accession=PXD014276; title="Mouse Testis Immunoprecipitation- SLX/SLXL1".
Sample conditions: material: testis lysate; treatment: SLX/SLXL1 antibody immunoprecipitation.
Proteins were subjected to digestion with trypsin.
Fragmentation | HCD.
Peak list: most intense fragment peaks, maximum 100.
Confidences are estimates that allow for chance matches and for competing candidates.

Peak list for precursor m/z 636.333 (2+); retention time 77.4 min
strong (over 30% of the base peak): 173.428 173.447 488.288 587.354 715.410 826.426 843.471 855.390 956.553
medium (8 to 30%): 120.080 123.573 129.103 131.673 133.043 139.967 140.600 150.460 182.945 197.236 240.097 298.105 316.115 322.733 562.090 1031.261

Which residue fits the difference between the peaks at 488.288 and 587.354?
The step is 99.066; valine (V) has residue mass 99.068 and matches it.

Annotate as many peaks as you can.
- 488.288: y4
- 587.354: y5 +V
- 715.410: y6 +Q
- 843.471: y7 +Q
- 956.553: y8 +L
- 316.115: b3 +EGE
- 298.105: b3-H2O

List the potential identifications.
EGELQQVELAR, probability 99%

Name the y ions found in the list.
y4, y5, y6, y7 and y8.